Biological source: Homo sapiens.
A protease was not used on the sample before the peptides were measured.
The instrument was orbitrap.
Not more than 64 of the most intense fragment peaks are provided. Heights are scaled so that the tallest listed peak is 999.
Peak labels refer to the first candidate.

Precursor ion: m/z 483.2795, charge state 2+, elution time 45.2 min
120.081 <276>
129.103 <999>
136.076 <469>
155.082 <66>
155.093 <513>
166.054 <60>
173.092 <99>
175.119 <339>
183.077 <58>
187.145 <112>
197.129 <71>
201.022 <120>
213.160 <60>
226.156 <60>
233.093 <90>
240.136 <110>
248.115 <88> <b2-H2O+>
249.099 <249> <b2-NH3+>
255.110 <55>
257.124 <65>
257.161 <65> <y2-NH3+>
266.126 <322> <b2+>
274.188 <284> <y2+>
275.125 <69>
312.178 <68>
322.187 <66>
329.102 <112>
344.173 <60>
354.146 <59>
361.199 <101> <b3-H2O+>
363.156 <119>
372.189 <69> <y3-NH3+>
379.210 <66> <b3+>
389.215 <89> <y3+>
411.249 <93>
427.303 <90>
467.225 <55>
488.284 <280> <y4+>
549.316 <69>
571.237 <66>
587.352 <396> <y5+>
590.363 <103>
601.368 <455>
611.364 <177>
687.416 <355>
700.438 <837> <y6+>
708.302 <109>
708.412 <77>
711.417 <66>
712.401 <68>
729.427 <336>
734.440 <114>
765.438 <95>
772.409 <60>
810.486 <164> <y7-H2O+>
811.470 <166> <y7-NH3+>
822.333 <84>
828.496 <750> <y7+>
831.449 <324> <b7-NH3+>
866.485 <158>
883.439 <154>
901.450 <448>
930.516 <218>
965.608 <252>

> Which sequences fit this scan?
HQIVVDRV (confident)